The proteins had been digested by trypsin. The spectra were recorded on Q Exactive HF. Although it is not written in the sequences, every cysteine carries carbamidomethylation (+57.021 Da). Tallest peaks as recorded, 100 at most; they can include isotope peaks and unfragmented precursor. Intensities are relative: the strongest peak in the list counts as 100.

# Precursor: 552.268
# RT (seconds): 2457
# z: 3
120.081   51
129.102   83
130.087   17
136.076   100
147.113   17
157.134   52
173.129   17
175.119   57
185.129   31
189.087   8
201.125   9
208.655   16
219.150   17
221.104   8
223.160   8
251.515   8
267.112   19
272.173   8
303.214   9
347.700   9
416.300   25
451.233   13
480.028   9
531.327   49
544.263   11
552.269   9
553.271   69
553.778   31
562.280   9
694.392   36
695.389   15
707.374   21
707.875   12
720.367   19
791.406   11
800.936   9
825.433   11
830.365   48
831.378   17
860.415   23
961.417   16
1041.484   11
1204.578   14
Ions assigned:
136.076 imm Y
157.134 a2
175.119 y1
185.129 b2
208.655 y3^2+
267.112 EH internal
303.214 y2
347.700 y5^2+
416.300 y3
451.233 b4
531.327 y4
552.269 p^3+
694.392 y5
695.389 y5 iso1
825.433 y6
830.365 b7
961.417 b8
1204.578 y9
First choice: ALEHYTDMYDIKR - confident
Formula: C73H111N19O23S; Calculated mass: 1653.7821 Da; Matched intensity: 51%; Precursor neutral mass: 1653.782 Da; Order taken from the database: A1-L2, E3-H4, Y5-D7